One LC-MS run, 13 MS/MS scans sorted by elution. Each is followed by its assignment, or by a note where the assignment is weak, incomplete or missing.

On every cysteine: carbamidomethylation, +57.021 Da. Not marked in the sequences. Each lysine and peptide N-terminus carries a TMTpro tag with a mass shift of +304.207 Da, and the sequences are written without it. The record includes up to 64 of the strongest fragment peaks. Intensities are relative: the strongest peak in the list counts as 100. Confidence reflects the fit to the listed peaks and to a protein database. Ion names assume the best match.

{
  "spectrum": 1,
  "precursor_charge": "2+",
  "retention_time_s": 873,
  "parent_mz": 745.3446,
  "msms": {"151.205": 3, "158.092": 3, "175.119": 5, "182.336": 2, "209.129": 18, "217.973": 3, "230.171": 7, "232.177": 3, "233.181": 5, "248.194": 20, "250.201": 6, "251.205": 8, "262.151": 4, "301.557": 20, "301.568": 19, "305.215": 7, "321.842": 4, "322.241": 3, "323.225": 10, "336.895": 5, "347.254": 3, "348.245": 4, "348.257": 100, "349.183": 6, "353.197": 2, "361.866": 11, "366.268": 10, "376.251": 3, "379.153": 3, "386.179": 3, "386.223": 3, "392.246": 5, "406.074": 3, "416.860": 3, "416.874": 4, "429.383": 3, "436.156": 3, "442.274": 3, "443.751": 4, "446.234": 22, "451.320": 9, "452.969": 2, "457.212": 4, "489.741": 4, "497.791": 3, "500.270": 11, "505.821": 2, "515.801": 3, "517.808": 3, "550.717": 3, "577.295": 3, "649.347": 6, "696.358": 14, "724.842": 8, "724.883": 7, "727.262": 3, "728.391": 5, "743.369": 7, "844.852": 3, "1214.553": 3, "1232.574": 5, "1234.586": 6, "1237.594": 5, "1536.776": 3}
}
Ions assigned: 175.119 = y_1 +R | 262.151 = y_2 +S | 349.183 = y_3 +S | 577.295 = y_5 +VE | 376.251 = b_1 +A | 649.347 = b_4 +SGE | 158.092 = y_1-NH3 | 727.262 = y_6-NH3 | 743.369 = y_7-H3PO4 | 728.391 = b_5-H2O | 348.257 = a_1 | 696.358 = parent-H3PO4^2 | 305.215 = cleaved tag
Proposed sequence: ASGEPS(ph)VESSR [0.98]
Calculated mass: 1488.6782 Da; Explained intensity: 35%; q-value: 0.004; Protein: Dihydropyrimidinase-related protein 2 (Dpysl2, A0AAQ4VMY7); Location: 85-95

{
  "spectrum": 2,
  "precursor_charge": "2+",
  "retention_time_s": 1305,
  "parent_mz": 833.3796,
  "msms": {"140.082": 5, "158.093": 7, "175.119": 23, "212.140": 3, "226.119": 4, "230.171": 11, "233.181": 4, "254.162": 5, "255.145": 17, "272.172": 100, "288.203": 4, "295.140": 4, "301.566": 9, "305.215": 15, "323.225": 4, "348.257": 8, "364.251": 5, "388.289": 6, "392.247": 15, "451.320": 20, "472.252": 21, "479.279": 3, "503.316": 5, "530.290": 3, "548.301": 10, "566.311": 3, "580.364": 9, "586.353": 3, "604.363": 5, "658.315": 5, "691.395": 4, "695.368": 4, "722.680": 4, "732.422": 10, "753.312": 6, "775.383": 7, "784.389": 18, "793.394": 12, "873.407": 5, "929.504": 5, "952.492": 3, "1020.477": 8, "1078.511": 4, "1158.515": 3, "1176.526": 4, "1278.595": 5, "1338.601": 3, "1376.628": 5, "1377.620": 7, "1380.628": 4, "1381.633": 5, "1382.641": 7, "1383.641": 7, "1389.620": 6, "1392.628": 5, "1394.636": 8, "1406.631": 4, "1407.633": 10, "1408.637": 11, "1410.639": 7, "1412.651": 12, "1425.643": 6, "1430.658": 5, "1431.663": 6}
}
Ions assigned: 175.119 = y_1 +R | 272.172 = y_2 +P | 472.252 = y_4 +AE | 658.315 = y_6 +GE | 873.407 = y_8 +SQ | 1020.477 = y_9 +F | 392.247 = b_1 +S | 479.279 = b_2 +S | 158.093 = y_1-NH3 | 254.162 = y_2-H2O | 255.145 = y_2-NH3 | 1176.526 = y_11-H3PO4 | 548.301 = b_3-H3PO4 | 695.368 = b_4-H3PO4 | 364.251 = a_1 | 784.389 = parent-H3PO4^2 | 305.215 = cleaved tag
Proposed sequence: SSS(ph)FSQGEAEPR [0.95]
Calculated mass: 1664.7368 Da; Explained intensity: 48%; Protein: Striated muscle-specific serine/threonine-protein kinase (Speg, Q62407); Location: 2133-2144

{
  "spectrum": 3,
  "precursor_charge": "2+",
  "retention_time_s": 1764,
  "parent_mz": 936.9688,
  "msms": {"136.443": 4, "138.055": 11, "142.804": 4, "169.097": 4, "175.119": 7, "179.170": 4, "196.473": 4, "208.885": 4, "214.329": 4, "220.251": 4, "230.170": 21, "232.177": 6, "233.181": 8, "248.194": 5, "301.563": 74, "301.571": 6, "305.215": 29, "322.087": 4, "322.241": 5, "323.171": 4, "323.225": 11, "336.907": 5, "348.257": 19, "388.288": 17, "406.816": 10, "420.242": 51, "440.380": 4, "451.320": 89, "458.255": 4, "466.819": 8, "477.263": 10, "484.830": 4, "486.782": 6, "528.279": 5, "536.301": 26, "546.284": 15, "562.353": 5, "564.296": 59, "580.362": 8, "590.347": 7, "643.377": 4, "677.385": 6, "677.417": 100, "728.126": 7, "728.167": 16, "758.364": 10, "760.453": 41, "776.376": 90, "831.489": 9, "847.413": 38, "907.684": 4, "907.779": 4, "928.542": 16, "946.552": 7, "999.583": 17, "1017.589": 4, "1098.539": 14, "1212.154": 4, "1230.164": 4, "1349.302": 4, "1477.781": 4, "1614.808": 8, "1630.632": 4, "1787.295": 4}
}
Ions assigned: 451.320 = y_1 +K | 580.362 = y_2 +E | 677.417 = y_3 +P | 420.242 = b_1 +D | 477.263 = b_2 +G | 564.296 = b_3 +S | 776.376 = b_5 +PD | 847.413 = b_6 +A | 562.353 = y_2-H2O | 760.453 = y_4-H3PO4 | 831.489 = y_5-H3PO4 | 928.542 = y_6-H3PO4 | 999.583 = y_7-H3PO4 | 546.284 = b_3-H2O | 758.364 = b_5-H2O | 1098.539 = b_9-H3PO4 | 536.301 = a_3 | 169.097 = int AP | 305.215 = cleaved tag
Proposed sequence: DGSPDAPAT(ph)PEK [0.99]
Calculated mass: 1871.9163 Da; Explained intensity: 63%; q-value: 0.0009; Protein: Microtubule-associated protein 2 (Map2, P20357); Location: 1350-1361

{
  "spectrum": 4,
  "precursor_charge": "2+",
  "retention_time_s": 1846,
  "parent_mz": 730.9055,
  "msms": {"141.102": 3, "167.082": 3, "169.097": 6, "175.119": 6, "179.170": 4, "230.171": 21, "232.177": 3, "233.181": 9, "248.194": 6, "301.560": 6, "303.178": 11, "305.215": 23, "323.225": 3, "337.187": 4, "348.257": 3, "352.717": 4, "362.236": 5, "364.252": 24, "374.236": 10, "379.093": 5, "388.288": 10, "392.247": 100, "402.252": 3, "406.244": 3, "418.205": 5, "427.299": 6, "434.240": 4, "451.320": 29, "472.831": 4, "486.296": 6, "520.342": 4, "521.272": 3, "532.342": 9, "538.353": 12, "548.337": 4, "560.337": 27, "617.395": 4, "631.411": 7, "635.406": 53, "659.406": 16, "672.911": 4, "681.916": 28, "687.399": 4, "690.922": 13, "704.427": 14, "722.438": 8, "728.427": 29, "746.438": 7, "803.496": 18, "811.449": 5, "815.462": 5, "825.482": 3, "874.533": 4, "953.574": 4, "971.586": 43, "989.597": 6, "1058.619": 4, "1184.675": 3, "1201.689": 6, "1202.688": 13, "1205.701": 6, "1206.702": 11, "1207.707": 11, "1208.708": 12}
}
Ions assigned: 451.320 = y_1 +K | 538.353 = y_2 +S | 635.406 = y_3 +P | 392.247 = b_1 +S | 560.337 = b_3 +PA | 659.406 = b_4 +V | 520.342 = y_2-H2O | 617.395 = y_3-H2O | 704.427 = y_4-H3PO4 | 352.717 = y_4-H3PO4^2 | 803.496 = y_5-H3PO4 | 402.252 = y_5-H3PO4^2 | 874.533 = y_6-H3PO4 | 971.586 = y_7-H3PO4 | 486.296 = y_7-H3PO4^2 | 728.427 = b_5-H3PO4 | 825.482 = b_6-H3PO4 | 364.252 = a_1 | 532.342 = a_3 | 631.411 = a_4 | 681.916 = parent-H3PO4^2 | 141.102 = int PA-CO | 169.097 = int PA | 305.215 = cleaved tag
Proposed sequence: SPAVS(ph)PSK [0.99]
Calculated mass: 1459.7933 Da; Explained intensity: 64%; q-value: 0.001; Protein: Beta-adducin (Add2, Q9QYB8); Location: 614-621

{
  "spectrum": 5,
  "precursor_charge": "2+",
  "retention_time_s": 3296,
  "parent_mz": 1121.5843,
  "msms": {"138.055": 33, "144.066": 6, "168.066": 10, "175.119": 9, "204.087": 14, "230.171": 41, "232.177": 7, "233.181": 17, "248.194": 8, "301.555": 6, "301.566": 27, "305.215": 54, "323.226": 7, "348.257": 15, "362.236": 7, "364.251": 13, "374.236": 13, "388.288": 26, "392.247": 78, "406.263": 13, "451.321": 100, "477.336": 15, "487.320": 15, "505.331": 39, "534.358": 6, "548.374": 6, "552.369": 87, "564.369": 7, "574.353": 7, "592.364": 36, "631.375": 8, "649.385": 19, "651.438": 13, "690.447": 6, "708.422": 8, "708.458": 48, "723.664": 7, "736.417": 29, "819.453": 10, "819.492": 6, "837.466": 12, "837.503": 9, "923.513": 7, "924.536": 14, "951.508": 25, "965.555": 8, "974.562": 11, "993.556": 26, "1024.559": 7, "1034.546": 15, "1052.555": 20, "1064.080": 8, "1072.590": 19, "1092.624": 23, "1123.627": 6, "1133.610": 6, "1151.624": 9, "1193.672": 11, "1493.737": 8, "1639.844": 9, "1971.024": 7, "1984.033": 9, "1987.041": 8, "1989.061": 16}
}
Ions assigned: 451.321 = y_1 +K | 552.369 = y_2 +T | 651.438 = y_3 +V | 708.458 = y_4 +G | 837.503 = y_5 +E | 924.536 = y_6 +S | 392.247 = b_1 +S | 505.331 = b_2 +L | 592.364 = b_3 +S | 649.385 = b_4 +G | 736.417 = b_5 +S | 837.466 = b_6 +T | 951.508 = b_7 +N | 1052.555 = b_8 +T | 1151.624 = b_9 +V | 534.358 = y_2-H2O | 690.447 = y_4-H2O | 819.492 = y_5-H2O | 993.556 = y_7-H3PO4 | 1092.624 = y_8-H3PO4 | 1193.672 = y_9-H3PO4 | 1639.844 = y_14-H3PO4 | 487.320 = b_2-H2O | 574.353 = b_3-H2O | 631.375 = b_4-H2O | 819.453 = b_6-H2O | 1034.546 = b_8-H2O | 1133.610 = b_9-H2O | 1493.737 = b_13-H3PO4 | 364.251 = a_1 | 477.336 = a_2 | 564.369 = a_3 | 708.422 = a_5 | 923.513 = a_7 | 1024.559 = a_8 | 1123.627 = a_9 | 1072.590 = parent-H3PO4^2 | 305.215 = cleaved tag
Proposed sequence: SLSGSTNTVS(ph)SEGVTK [0.85] or anything else [0.15]
Calculated mass: 2241.1387 Da; Explained intensity: 71%; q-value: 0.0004; Protein: Syntaxin-binding protein 5-like (Stxbp5l, Q5DQR4); Location: 588-603

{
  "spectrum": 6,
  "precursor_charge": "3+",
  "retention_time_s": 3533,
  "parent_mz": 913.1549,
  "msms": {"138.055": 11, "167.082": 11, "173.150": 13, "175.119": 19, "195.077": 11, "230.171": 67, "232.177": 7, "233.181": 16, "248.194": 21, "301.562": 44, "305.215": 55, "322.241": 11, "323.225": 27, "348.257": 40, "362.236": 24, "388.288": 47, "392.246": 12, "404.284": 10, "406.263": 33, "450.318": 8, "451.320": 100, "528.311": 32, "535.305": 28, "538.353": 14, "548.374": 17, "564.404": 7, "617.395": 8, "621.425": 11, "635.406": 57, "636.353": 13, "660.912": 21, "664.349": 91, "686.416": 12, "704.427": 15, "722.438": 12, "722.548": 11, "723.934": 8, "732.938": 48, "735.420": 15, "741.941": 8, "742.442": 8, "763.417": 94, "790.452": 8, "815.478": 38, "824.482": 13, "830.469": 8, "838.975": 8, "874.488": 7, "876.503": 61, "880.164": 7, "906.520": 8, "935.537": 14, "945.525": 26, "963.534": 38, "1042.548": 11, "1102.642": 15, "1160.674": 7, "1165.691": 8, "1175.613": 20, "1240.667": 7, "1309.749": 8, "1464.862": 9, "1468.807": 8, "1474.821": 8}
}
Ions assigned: 451.320 = y_1 +K | 538.353 = y_2 +S | 635.406 = y_3 +P | 722.438 = y_4 +S | 406.263 = b_1 +T | 535.305 = b_2 +E | 664.349 = b_3 +E | 763.417 = b_4 +V | 876.503 = b_5 +L | 963.534 = b_6 +S | 1175.613 = b_8 +PD | 617.395 = y_3-H2O | 704.427 = y_4-H2O | 660.912 = y_7-H3PO4^2 | 1464.862 = y_9-H3PO4 | 732.938 = y_9-H3PO4^2 | 790.452 = y_10-H3PO4^2 | 838.975 = y_11-H3PO4^2 | 945.525 = b_6-H2O | 636.353 = a_3 | 735.420 = a_4 | 935.537 = a_6 | 305.215 = cleaved tag
Proposed sequence: TEEVLSPDGSPS(ph)KSPSK [0.50] or TEEVLSPDGSPSKS(ph)PSK [0.35] or TEEVLSPDGS(ph)PSKSPSK [0.10]
The site of the modification is ambiguous.
Protein: Gamma-adducin (Add3, Q9QYB5); Location: 668-684

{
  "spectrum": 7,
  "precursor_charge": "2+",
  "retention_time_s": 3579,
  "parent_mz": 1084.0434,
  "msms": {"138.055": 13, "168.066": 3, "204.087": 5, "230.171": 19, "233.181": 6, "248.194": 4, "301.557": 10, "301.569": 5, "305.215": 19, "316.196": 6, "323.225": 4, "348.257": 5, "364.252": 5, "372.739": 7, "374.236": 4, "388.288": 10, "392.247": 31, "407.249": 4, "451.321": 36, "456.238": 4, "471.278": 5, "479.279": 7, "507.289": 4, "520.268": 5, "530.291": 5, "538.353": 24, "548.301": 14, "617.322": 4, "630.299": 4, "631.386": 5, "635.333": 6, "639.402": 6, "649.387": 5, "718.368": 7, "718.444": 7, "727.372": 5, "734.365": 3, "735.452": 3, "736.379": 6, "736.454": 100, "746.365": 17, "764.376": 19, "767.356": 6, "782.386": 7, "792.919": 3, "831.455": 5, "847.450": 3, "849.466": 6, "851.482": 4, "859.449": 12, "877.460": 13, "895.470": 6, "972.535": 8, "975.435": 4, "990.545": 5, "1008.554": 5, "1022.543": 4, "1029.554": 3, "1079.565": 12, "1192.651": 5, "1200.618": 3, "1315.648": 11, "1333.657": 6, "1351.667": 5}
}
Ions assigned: 451.321 = y_1 +K | 538.353 = y_2 +S | 639.402 = y_3 +T | 736.454 = y_4 +P | 851.482 = y_5 +D | 1022.543 = y_7 +GN | 1079.565 = y_8 +G | 1192.651 = y_9 +L | 392.247 = b_1 +S | 479.279 = b_2 +S | 975.435 = b_6 | 718.444 = y_4-H2O | 548.301 = b_3-H3PO4 | 635.333 = b_4-H3PO4 | 764.376 = b_5-H3PO4 | 877.460 = b_6-H3PO4 | 990.545 = b_7-H3PO4 | 1333.657 = b_11-H3PO4 | 364.252 = a_1 | 305.215 = cleaved tag
Proposed sequence: SSS(ph)SEILGGNDPTSK [0.60] or SSSS(ph)EILGGNDPTSK [0.35]
The site of the modification is ambiguous.
Protein: X-linked retinitis pigmentosa GTPase regulator (Rpgr, Q9R0X5); Location: 912-926

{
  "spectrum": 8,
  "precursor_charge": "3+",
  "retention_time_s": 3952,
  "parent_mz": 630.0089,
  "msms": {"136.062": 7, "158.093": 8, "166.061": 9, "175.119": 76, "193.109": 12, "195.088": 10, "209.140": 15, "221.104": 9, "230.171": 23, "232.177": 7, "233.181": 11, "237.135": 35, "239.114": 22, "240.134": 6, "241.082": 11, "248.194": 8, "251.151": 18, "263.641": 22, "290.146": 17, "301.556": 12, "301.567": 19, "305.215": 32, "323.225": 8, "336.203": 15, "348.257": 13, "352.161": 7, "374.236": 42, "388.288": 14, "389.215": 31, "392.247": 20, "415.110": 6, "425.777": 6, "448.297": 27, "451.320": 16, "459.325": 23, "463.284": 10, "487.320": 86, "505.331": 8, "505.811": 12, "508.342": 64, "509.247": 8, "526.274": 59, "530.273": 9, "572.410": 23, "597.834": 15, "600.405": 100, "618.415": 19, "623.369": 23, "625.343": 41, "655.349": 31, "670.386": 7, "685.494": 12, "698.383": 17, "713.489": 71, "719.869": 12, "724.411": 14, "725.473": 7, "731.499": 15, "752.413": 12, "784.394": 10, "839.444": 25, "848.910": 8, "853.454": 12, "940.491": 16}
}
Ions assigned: 451.320 = y_1 +K | 508.342 = y_2 +G | 623.369 = y_3 +D | 752.413 = y_4 +E | 839.444 = y_5 +S | 940.491 = y_6 +T | 698.383 = b_3 +S(ph)II | 530.273 = y_7-H2O^2 | 487.320 = b_2-H3PO4 | 600.405 = b_3-H3PO4 | 713.489 = b_4-H3PO4 | 425.777 = b_5-H3PO4^2 | 670.386 = a_3 | 305.215 = cleaved tag
Proposed sequence: S(ph)IIIHTSEDGK [0.98]
Calculated mass: 1887.0000 Da; Explained intensity: 35%; Protein: Cannabinoid receptor 1 (Cnr1, P47746); Location: 317-327

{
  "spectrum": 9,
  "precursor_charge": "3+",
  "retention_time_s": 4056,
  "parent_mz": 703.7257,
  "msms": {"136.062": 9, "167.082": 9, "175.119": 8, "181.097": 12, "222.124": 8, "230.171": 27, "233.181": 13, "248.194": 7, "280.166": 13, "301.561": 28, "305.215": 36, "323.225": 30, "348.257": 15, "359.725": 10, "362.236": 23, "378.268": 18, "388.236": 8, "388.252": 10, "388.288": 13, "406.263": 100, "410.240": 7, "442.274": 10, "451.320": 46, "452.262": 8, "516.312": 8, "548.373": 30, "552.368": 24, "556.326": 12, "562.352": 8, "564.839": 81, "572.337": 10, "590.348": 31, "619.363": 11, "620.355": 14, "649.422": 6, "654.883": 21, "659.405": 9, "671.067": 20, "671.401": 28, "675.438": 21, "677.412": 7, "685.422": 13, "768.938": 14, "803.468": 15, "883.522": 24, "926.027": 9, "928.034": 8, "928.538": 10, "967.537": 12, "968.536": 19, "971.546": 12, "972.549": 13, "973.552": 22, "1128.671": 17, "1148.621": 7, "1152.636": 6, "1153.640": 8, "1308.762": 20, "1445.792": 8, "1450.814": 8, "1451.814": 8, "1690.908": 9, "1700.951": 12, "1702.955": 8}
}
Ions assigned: 451.320 = y_1 +K | 548.373 = y_2 +P | 677.412 = y_3 +E | 516.312 = y_6^2 +PTR | 1128.671 = y_7 +P | 564.839 = y_7^2 | 406.263 = b_1 +T | 590.348 = b_3 +PS | 659.405 = y_3-H2O | 556.326 = y_7-NH3^2 | 1308.762 = y_9-H3PO4 | 654.883 = y_9-H3PO4^2 | 803.468 = y_12-H3PO4^2 | 572.337 = b_3-H2O | 685.422 = b_4-H2O | 883.522 = b_6-H3PO4 | 378.268 = a_1 | 562.352 = a_3 | 671.067 = parent-H3PO4^3 | 452.262 = int PPTR | 305.215 = cleaved tag | 671.401 = parent-H3PO4^3 13C
Proposed sequence: TPSLPT(ph)PPTREPK [0.99]
Calculated mass: 2108.1528 Da; Explained intensity: 51%; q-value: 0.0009; Protein: Microtubule-associated protein tau (Mapt, P10637); Location: 504-516

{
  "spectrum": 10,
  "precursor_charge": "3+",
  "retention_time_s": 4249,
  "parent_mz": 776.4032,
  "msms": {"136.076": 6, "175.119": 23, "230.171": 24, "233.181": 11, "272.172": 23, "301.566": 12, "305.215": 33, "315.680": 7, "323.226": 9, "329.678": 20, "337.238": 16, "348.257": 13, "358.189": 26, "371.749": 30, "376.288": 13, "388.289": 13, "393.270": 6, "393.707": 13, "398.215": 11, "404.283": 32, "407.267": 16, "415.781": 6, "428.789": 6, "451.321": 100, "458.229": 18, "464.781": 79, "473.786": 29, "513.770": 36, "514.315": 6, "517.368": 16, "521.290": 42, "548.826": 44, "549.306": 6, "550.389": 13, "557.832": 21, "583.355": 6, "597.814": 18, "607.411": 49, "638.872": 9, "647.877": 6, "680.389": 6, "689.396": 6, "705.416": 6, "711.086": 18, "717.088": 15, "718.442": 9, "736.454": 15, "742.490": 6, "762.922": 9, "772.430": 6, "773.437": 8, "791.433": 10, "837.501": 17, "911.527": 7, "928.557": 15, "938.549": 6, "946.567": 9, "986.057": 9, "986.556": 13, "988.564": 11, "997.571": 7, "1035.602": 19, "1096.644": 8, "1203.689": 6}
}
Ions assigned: 451.321 = y_1 +K | 550.389 = y_2 +V | 607.411 = y_3 +G | 736.454 = y_4 +E | 837.501 = y_5 +T | 938.549 = y_6 +T | 1035.602 = y_7 +P | 404.283 = b_1 +V | 517.368 = b_2 +I | 337.238 = b_3^2 +R | 513.770 = b_6^2 +S(ph)AD | 718.442 = y_4-H2O | 1203.689 = y_9-H3PO4 | 742.490 = b_4-H3PO4 | 371.749 = b_4-H3PO4^2 | 407.267 = b_5-H3PO4^2 | 928.557 = b_6-H3PO4 | 464.781 = b_6-H3PO4^2 | 514.315 = b_7-H3PO4^2 | 597.814 = b_8-H3PO4^2 | 376.288 = a_1 | 305.215 = cleaved tag
Proposed sequence: VIRS(ph)ADVS(ph)PTTEGVK [0.99]
Calculated mass: 2326.1832 Da; Explained intensity: 50%; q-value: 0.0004

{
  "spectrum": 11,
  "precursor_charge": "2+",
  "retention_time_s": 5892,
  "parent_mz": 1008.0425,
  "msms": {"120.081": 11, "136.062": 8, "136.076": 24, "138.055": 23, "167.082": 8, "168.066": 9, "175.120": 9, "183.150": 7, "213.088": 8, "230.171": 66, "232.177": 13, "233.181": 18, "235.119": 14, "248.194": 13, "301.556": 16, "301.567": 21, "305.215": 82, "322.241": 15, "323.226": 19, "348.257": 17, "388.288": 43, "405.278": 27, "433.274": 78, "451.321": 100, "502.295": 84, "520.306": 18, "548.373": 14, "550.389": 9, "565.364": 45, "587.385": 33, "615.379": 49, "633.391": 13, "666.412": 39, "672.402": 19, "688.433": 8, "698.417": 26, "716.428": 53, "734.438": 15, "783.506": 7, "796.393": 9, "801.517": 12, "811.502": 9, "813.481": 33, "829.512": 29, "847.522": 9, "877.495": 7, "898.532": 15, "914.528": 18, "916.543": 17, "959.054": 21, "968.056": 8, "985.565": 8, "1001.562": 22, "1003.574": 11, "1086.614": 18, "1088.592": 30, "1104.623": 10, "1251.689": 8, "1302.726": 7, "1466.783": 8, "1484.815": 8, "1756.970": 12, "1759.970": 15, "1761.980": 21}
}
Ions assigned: 451.321 = y_1 +K | 565.364 = y_2 +N | 666.412 = y_3 +T | 813.481 = y_4 +F | 914.528 = y_5 +T | 1001.562 = y_6 +S | 1088.592 = y_7 +S | 1302.726 = y_9 +TL | 433.274 = b_1 +Q | 502.295 = b_2-H3PO4 | 615.379 = b_3-H3PO4 | 716.428 = b_4-H3PO4 | 796.393 = b_4-H2O | 829.512 = b_5-H3PO4 | 916.543 = b_6-H3PO4 | 1003.574 = b_7-H3PO4 | 1104.623 = b_8-H3PO4 | 1251.689 = b_9-H3PO4 | 1466.783 = b_11-H3PO4 | 405.278 = a_1 | 959.054 = parent-H3PO4^2 | 120.081 = imm F | 305.215 = cleaved tag
Proposed sequence: QS(ph)LTLSSTFTNK [0.65] or QSLTLS(ph)STFTNK [0.30]
The site of the modification is ambiguous.
Protein: High affinity choline transporter 1 (Slc5a7, Q8BGY9); Location: 549-560

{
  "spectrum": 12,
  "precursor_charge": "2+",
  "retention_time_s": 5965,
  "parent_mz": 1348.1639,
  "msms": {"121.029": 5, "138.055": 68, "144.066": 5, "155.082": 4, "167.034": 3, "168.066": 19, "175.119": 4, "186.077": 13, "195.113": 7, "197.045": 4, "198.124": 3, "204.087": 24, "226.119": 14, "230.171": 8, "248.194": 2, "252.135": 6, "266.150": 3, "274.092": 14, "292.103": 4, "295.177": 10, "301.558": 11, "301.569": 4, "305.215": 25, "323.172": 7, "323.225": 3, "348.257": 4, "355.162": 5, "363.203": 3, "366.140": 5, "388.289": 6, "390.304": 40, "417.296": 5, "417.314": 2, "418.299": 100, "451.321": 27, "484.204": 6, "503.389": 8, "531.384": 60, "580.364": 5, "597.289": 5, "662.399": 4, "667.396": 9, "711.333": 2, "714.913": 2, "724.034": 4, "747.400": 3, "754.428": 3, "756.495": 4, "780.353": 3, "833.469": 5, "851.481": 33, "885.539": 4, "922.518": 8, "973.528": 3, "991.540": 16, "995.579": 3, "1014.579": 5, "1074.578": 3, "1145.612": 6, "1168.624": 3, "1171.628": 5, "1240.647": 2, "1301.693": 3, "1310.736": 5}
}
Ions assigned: 451.321 = y_1 +K | 580.364 = y_2 +E | 667.396 = y_3 +S | 754.428 = y_4 +S | 851.481 = y_5 +P | 922.518 = y_6 +A | 418.299 = b_1 +I | 531.384 = b_2 +I | 756.495 = b_4 +PQ | 885.539 = b_5 +E | 1014.579 = b_6 +E | 833.469 = y_5-H2O | 991.540 = y_7-H3PO4 | 1310.736 = b_9-H3PO4 | 390.304 = a_1 | 503.389 = a_2 | 198.124 = int PQ-CO | 226.119 = int PQ | 355.162 = int PQE | 484.204 = int PQEE | 597.289 = int PQEEL | 711.333 = int PQEELN | 305.215 = cleaved tag
Proposed sequence: IIPQEELNS(ph)PTS(ph)APSSEK [0.90]
Calculated mass: 2694.3052 Da; Explained intensity: 57%

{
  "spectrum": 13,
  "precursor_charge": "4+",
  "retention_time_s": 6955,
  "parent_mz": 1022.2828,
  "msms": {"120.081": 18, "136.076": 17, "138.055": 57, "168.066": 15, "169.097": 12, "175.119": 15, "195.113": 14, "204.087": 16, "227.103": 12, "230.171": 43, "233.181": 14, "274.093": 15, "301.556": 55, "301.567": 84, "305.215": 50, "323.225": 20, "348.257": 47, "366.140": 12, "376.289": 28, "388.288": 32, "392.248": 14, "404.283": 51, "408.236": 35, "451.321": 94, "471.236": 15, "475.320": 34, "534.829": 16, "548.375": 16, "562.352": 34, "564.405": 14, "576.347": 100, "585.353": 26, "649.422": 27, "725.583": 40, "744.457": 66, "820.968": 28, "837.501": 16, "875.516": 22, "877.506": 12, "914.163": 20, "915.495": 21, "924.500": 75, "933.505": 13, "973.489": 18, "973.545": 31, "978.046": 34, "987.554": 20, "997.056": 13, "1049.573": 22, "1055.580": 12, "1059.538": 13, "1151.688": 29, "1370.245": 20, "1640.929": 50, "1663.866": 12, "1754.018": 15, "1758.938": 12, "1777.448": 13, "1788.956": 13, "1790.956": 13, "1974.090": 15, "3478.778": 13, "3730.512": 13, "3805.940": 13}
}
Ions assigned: 451.321 = y_1 +K | 649.422 = y_3 +PT | 875.516 = y_5 +PE | 1640.929 = y_12 | 820.968 = y_12^2 | 1754.018 = y_13 +L | 877.506 = y_13^2 | 1974.090 = y_15 +GY | 987.554 = y_15^2 | 1370.245 = y_22^2 | 404.283 = b_1 +V | 475.320 = b_2 +A | 562.352 = b_3 +S | 744.457 = b_5-H3PO4 | 534.829 = b_8-H3PO4^2 | 376.289 = a_1 | 471.236 = int LYHG | 136.076 = imm Y | 305.215 = cleaved tag
Proposed sequence: VASLS(ph)PART(ph)PPASLYHGYLPENGVLRPEPTK [0.40] or VASLS(ph)PARTPPAS(ph)LYHGYLPENGVLRPEPTK [0.35] or VASLS(ph)PARTPPASLY(ph)HGYLPENGVLRPEPTK [0.15]
The site of the modification is ambiguous.
Protein: Synaptopodin (Synpo, Q8CC35); Location: 761-791

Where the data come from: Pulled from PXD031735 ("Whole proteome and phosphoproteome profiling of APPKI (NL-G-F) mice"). Taxon: Mus musculus. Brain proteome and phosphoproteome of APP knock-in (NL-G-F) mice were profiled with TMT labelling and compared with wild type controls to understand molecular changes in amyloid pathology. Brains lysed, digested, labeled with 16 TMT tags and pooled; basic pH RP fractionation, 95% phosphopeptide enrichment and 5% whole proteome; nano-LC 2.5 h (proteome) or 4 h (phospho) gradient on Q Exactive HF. Enzyme used for proteolysis: trypsin. Fragmentation by HCD; spectra measured on Q Exactive HF.